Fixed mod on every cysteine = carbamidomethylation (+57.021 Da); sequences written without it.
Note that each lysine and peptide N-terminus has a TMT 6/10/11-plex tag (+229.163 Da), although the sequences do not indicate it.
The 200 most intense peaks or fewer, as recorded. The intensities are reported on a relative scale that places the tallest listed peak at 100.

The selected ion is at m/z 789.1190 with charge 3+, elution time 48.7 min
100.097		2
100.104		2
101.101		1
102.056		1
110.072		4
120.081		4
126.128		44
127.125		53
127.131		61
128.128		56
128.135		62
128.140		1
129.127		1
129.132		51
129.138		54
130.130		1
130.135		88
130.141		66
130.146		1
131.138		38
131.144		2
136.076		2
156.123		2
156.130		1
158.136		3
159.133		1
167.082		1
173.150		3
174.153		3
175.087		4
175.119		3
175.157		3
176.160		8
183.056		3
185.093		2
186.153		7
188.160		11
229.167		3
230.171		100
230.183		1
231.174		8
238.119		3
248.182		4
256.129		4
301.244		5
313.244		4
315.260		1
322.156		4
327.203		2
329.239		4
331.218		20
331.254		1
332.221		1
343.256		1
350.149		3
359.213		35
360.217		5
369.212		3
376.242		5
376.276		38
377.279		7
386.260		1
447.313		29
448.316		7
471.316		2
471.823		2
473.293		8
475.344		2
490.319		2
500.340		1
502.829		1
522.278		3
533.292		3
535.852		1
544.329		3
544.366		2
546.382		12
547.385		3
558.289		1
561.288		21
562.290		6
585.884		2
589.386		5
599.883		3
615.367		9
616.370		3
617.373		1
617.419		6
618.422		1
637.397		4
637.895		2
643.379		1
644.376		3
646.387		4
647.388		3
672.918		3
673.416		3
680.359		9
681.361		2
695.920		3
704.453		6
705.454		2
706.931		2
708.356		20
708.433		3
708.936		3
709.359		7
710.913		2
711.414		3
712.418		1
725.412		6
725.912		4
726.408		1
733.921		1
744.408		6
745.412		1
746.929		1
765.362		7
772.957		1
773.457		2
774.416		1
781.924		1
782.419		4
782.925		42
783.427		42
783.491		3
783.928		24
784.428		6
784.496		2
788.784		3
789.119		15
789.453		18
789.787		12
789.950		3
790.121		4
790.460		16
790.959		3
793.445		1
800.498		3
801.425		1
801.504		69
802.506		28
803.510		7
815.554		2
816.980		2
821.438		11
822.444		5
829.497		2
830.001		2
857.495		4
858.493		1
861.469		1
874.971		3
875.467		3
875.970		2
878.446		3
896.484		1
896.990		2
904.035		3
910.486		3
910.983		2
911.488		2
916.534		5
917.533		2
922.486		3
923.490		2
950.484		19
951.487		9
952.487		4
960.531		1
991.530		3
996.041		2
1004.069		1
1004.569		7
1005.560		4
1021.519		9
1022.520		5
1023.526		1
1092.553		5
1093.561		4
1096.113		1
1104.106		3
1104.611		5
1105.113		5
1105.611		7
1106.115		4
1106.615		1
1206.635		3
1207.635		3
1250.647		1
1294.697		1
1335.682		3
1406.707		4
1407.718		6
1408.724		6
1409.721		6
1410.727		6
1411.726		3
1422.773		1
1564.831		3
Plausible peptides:
- EW[+15.9949]FLEAAKDPSAVAK	90%
Modifications: oxidation on W2
Chemical formula: C101[13C]12H176N21[15N]3O30
Calculated mass: 2364.3298 Da
Mass error: +2.3 ppm
Explained intensity: 82%
Backbone bonds with an ion: 14 of 14
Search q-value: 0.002
Neutral mass: 2364.335 Da
Stretches of unproven order: none
Fragment assignments:
y1	376.276
y2	447.313
y3	546.382
y4	617.419
y5	704.453
y6	801.504
y7	916.534
y8++	637.397
y9++	672.918
y10++	708.433
y11++	772.957
y12++	829.497
y14++	1004.069
b1	359.213
b2	561.288
b3	708.356
b4	821.438
b5	950.484
b6	1021.519
b7	1092.553
b8++	725.412
b9	1564.831
b9++	782.925
b11++	874.971
b12++	910.486
y6-H2O	783.491
b9-NH3++	774.416
a1	331.218
a2	533.292
a3	680.359
a4	793.445
a5	922.486
precursor+++	789.119
int(PS-H2O)	167.082
int(PS)	185.093
int(PSA-H2O)	238.119
int(PSA)	256.129
int(W[+15.9949]F-CO)	322.156
int(W[+15.9949]F)	350.149
int(KD)	473.293
int(AAK)	500.340
int(AKD)	544.329
int(AAKD)	615.367
immonium E	102.056
immonium F	120.081
cleaved tag	230.171
tag reporter	126.128
tag reporter	127.125
tag reporter	127.131
tag reporter	128.128
tag reporter	128.135
tag reporter	128.140
tag reporter	129.127
tag reporter	129.132
tag reporter	129.138
tag reporter	130.130
tag reporter	130.135
tag reporter	130.141
tag reporter	130.146
tag reporter	131.138
tag reporter	131.144
cleaved tag isotope	231.174
a1 isotope	332.221
b1 isotope	360.217
y1 isotope	377.279
y2 isotope	448.316
y3 isotope	547.385
b2 isotope	562.290
int(AAKD) isotope	616.370
int(AAKD) 2nd isotope	617.373
y4 isotope	618.422
y8++ isotope	637.895
y9++ isotope	673.416
a3 isotope	681.361
y5 isotope	705.454
y10++ isotope	708.936
b3 isotope	709.359
b8++ isotope	725.912
b8++ 2nd isotope	726.408
b9++ isotope	783.427
b9++ 2nd isotope	783.928
b9++ 3rd isotope	784.428
y6-H2O isotope	784.496
precursor+++ isotope	789.453
precursor+++ 2nd isotope	789.787
precursor+++ 3rd isotope	790.121
y6 isotope	802.506
y6 2nd isotope	803.510
b4 isotope	822.444
y12++ isotope	830.001
b11++ isotope	875.467
b11++ 2nd isotope	875.970
b12++ isotope	910.983
b12++ 2nd isotope	911.488
y7 isotope	917.533
a5 isotope	923.490
b5 isotope	951.487
b5 2nd isotope	952.487
b6 isotope	1022.520
b6 2nd isotope	1023.526
b7 isotope	1093.561

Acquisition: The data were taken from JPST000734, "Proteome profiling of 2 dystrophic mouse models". Taxon: Mus musculus. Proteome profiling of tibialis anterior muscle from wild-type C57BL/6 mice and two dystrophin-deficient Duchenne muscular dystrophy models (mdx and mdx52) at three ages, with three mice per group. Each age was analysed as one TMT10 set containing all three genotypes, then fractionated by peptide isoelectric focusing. Sample conditions: strain: C57BL/6 background; material: tibialis anterior muscle; health: mixed: healthy and Duchenne muscular dystrophy models; time: 80 weeks of age; multiplexed genotypes: wild type, mdx, mdx52 (3 mice each); fraction: IEF fraction 54. Peptides were produced with trypsin as the protease. Spectra were recorded on Q Exactive using HCD fragmentation.